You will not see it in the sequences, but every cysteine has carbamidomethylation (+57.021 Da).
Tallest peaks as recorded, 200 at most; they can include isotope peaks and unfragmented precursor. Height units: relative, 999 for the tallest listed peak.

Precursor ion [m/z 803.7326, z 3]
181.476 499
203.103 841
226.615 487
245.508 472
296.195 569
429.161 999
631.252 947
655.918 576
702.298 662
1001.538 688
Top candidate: SLSAAATAIAAFVGFTEVAPTDDPS [low, 60%]
Assigned peaks:
| m/z | ion |
|---|---|
| 203.103 | y2 |
| 429.161 | int. PTDD |
| 631.252 | y6 |
| 702.298 | y7 |

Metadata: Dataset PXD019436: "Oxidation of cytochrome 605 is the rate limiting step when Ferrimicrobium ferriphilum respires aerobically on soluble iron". Species sampled: Ferrimicrobium acidiphilum DSM 19497. The sample: strain: DSM 19497; material: cells. Digest: trypsin. The peptide ions were fragmented by HCD; the mass spectrometer was Orbitrap Fusion.